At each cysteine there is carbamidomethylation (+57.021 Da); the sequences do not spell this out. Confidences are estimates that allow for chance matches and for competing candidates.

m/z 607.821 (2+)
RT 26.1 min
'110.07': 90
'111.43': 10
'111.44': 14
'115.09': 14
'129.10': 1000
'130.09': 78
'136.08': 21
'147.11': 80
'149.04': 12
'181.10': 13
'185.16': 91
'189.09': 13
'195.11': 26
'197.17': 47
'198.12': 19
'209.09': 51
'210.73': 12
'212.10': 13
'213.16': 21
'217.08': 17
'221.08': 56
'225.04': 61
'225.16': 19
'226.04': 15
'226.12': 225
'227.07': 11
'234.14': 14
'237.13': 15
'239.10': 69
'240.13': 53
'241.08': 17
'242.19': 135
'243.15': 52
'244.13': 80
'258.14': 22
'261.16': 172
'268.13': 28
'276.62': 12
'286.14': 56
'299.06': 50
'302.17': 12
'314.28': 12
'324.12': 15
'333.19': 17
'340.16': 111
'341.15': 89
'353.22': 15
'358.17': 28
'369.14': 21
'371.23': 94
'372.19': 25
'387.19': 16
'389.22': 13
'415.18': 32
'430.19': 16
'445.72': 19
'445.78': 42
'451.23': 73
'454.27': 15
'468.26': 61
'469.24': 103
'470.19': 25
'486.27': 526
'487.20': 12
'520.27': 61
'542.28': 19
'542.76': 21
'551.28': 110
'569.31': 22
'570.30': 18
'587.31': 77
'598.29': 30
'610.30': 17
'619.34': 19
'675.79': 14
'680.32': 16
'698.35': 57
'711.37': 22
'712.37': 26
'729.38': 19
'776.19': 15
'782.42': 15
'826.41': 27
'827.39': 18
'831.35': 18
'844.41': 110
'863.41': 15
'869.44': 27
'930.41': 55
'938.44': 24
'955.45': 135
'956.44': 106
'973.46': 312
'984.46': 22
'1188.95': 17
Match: LKEEQTPQNK
ID confidence: very high
Mods: none
Elemental formula: C51H87N15O19
Calculated mass: 1213.6303 Da
Intensity explained: 70%
Bond coverage: 8 of 9
Source protein: L-lactate dehydrogenase A chain (LDHA, P00338)
Protein positions: 13-22
Species: Homo sapiens
Precursor neutral mass: 1213.627 Da
Order not fixed by the main ion series: E4-Q5
Matched peaks: 147.11 is y1 +K | 261.16 is y2 +N | 389.22 is y3 +Q | 486.27 is y4 +P | 587.31 is y5 +T | 844.41 is y7 +EQ | 973.46 is y8 +E | 551.28 is y9^2+ +K | 242.19 is b2 +LK | 371.23 is b3 +E | 729.38 is b6 +EQT | 129.10 is y1-H2O | 130.09 is y1-NH3 | 243.15 is y2-H2O | 244.13 is y2-NH3 | 372.19 is y3-NH3 | 468.26 is y4-H2O | 469.24 is y4-NH3 | 569.31 is y5-H2O | 698.35 is y6-NH3 | 826.41 is y7-H2O | 827.39 is y7-NH3 | 955.45 is y8-H2O | 956.44 is y8-NH3 | 542.28 is y9-H2O^2+ | 542.76 is y9-NH3^2+ | 225.16 is b2-NH3 | 353.22 is b3-H2O | 711.37 is b6-H2O | 198.12 is internal PQ-CO | 226.12 is internal PQ | 240.13 is internal KE-H2O | 258.14 is internal KE | 340.16 is internal PQN | 387.19 is internal KEE

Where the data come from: Sample species: Homo sapiens. Precursor fragmentation: HCD.